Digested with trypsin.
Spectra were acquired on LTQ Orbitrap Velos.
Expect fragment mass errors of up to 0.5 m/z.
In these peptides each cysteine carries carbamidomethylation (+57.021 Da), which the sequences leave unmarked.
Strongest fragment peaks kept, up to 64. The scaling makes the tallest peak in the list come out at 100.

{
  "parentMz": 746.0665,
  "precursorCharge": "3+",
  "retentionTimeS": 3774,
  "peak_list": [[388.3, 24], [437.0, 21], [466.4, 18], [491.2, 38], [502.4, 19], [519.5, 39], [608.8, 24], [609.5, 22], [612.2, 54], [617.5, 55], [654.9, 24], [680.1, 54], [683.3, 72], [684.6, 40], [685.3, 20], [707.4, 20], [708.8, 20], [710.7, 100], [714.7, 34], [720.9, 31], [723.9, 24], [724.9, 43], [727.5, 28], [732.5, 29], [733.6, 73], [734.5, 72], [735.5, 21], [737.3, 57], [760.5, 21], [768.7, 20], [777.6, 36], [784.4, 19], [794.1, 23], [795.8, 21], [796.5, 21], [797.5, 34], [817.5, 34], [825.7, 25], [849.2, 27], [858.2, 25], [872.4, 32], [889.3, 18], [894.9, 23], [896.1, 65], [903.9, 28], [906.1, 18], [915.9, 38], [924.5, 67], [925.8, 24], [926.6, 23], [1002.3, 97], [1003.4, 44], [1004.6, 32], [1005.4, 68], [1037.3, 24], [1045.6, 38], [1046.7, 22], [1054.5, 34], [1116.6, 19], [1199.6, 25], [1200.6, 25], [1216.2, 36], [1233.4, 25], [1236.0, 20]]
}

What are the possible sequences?
KVCPLCNMPVLQLAQLHSK - high

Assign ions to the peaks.
ion	m/z
y5	612.2
y6	683.3
y7	796.5
y8	924.5
y9(2+)	519.5
y11(2+)	617.5
y17(2+)	1005.4
y18(2+)	1054.5
b3	388.3
b7	872.4
b8(2+)	502.4
b10	1199.6
b12(2+)	720.9
b13(2+)	777.6
b17(2+)	1002.3
b18(2+)	1045.6

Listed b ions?
b3, b7, b8, b10, b12, b13, b17 and b18.

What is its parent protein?
RING finger protein 24 (RNF24, Q9Y225), residues 113 to 131.

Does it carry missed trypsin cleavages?
The chain stayed uncut after K1, which makes 1.

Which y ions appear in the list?
y5, y6, y7, y8, y9, y11, y17 and y18.